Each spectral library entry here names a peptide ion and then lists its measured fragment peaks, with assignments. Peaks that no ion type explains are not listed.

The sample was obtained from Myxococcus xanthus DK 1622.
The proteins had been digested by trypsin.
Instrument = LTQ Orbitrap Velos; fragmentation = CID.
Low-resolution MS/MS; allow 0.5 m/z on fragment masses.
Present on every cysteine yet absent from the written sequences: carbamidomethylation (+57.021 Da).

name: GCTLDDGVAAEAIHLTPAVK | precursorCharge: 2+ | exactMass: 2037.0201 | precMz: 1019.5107
peak_mz | Relative | Ion
414.3 | 364 | y4 or b4-H2O
515.4 | 174 | y5
662.3 | 120 | b6
746.5 | 122 | y15++
765.6 | 476 | y7
766.6 | 184 | y7 13C
878.6 | 157 | y8
949.6 | 307 | y9
950.8 | 161 | y9 13C
960.4 | 128 | b10
1078.7 | 299 | y10
1079.8 | 134 | y10 13C
1149.7 | 484 | y11
1150.8 | 193 | y11 13C
1220.7 | 999 | y12
1221.7 | 437 | y12 13C
1376.8 | 470 | y14
1377.8 | 209 | y14 13C
1523.8 | 324 | b15
1525.0 | 152 | b15 13C
1606.9 | 203 | y16
1625.0 | 483 | b16
1626.0 | 129 | b16 13C
END
Confidence in the match: 99%

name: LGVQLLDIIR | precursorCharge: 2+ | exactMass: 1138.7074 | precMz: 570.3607
peak_mz | Relative | Ion
175.0 | 73 | y1
270.2 | 89 | b3
288.2 | 122 | y2
398.3 | 246 | b4
401.3 | 246 | y3
435.8 | 80 | y7++
483.4 | 136 | a5
485.5 | 217 | y8++
494.3 | 92 | b5-NH3
511.4 | 415 | b5
512.3 | 101 | b5 13C
516.4 | 699 | y4
517.3 | 172 | y4 13C
561.4 | 260 | p-H2O++
596.5 | 75 | a6
624.4 | 233 | b6
629.4 | 999 | y5
630.5 | 271 | y5 13C
739.5 | 182 | b7
742.5 | 766 | y6
743.5 | 235 | y6 13C
852.6 | 141 | b8 or y7-H2O
870.6 | 498 | y7
871.5 | 216 | y7 13C
965.6 | 85 | b9
1026.7 | 67 | y9
END
Confidence in the match: 99%